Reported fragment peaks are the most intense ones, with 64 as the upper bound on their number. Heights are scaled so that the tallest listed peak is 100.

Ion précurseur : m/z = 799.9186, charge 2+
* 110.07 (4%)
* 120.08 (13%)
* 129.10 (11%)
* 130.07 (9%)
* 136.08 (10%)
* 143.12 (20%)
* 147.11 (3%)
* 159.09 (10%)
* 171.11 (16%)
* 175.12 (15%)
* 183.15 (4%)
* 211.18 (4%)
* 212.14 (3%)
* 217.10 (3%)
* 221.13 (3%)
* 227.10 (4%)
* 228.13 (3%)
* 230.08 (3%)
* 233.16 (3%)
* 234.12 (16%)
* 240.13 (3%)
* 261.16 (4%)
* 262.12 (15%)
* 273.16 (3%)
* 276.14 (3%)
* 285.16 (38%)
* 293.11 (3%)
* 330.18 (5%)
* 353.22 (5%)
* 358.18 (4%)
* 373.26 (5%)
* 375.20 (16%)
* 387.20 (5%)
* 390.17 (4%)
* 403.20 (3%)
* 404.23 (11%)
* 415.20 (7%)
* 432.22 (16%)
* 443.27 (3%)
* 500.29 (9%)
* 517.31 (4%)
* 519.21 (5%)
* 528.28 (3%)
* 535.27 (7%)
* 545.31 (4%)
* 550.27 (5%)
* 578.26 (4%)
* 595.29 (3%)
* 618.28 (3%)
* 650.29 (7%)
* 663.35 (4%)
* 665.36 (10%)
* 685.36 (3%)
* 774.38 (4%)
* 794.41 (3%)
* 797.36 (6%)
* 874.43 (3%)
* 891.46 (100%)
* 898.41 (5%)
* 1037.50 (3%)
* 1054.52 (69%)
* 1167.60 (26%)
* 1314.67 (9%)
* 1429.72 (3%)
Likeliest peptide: GINFLYPEYEVVR
Certainty: high
Modifications: none
Formula: C76H111N17O21
Intensity explained: 76%
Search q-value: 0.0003
Taxon: Acetivibrio thermocellus
Peak assignments:
y7: 891.46
y8: 1054.52
b3: 285.16
y9: 1167.60
a2: 143.12
b4: 432.22
int INF: 375.20
int NF-CO: 234.12
b2: 171.11
int NF: 262.12
y1: 175.12
imm(F): 120.08
a4: 404.23
imm(Y): 136.08
y5: 665.36
y10: 1314.67
b4-NH3: 415.20
y3: 373.26
int PEYE: 519.21
int FL: 261.16
int PE: 227.10
b5: 545.31
int YPE: 390.17
a5: 517.31
int PEYEV: 618.28
int IN: 228.13
y6: 794.41
y8-NH3: 1037.50
int FL-CO: 233.16
y7-NH3: 874.43
int EY: 293.11
b5-NH3: 528.28

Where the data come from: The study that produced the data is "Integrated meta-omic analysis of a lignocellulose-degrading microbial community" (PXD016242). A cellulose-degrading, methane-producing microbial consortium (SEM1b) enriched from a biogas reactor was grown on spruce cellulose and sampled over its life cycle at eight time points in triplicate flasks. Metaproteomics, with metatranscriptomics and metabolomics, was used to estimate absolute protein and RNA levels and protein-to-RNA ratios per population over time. The sample: organism: SEM1b microbial consortium (Ruminiclostridium thermocellum, Coprothermobacter proteolyticus, Methanothermobacter thermautotrophicus and others); material: cells from culture; medium: spruce cellulose medium; time: 23 h. The sample was digested using trypsin. Instrument: Q Exactive (fragmentation by HCD).